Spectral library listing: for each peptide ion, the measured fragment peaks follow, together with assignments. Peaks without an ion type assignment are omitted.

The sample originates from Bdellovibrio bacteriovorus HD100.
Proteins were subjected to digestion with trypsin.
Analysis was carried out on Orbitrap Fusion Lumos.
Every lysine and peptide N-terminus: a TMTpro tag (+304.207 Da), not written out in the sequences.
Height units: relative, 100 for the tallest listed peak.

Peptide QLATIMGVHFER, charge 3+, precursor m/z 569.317
- m/z: 110.071 I: 17 assignment: imm(H)
- m/z: 175.118 I: 17 assignment: y1
- m/z: 215.138 I: 3 assignment: int. TI
- m/z: 257.140 I: 4 assignment: int. HF-28
- m/z: 285.134 I: 7 assignment: int. HF
- m/z: 294.156 I: 10 assignment: int. GVH
- m/z: 294.647 I: 37 assignment: y4^2
- m/z: 302.153 I: 3 assignment: int. IMG
- m/z: 304.161 I: 8 assignment: y2
- m/z: 305.214 I: 4 assignment: tag ion
- m/z: 344.182 I: 4 assignment: y5^2
- m/z: 372.691 I: 11 assignment: y6^2
- m/z: 405.279 I: 7 assignment: a1
- m/z: 425.197 I: 7 assignment: int. MGVH
- m/z: 433.272 I: 96 assignment: b1
- m/z: 438.211 I: 16 assignment: y7^2
- m/z: 441.224 I: 5 assignment: int. GVHF
- m/z: 451.230 I: 24 assignment: y3
- m/z: 518.362 I: 9 assignment: a2
- m/z: 546.356 I: 79 assignment: b2
- m/z: 571.262 I: 11 assignment: y4-17
- m/z: 588.287 I: 53 assignment: y4
- m/z: 589.400 I: 5 assignment: a3
- m/z: 617.393 I: 75 assignment: b3
- m/z: 687.357 I: 15 assignment: y5
- m/z: 690.445 I: 8 assignment: a4
- m/z: 700.430 I: 53 assignment: b4-18
- m/z: 718.441 I: 83 assignment: b4
- m/z: 727.352 I: 4 assignment: y6-17
- m/z: 744.377 I: 100 assignment: y6
- m/z: 803.529 I: 6 assignment: a5
- m/z: 813.512 I: 11 assignment: b5-18
- m/z: 831.527 I: 17 assignment: b5
- m/z: 857.408 I: 3 assignment: y7-18
- m/z: 858.393 I: 10 assignment: y7-17
- m/z: 875.416 I: 99 assignment: y7
- m/z: 962.566 I: 4 assignment: b6
- m/z: 988.501 I: 24 assignment: y8
- m/z: 1019.590 I: 9 assignment: b7
- m/z: 1089.550 I: 24 assignment: y9
- m/z: 1160.591 I: 9 assignment: y10
- m/z: 1273.670 I: 6 assignment: y11
Chance of being right: 99%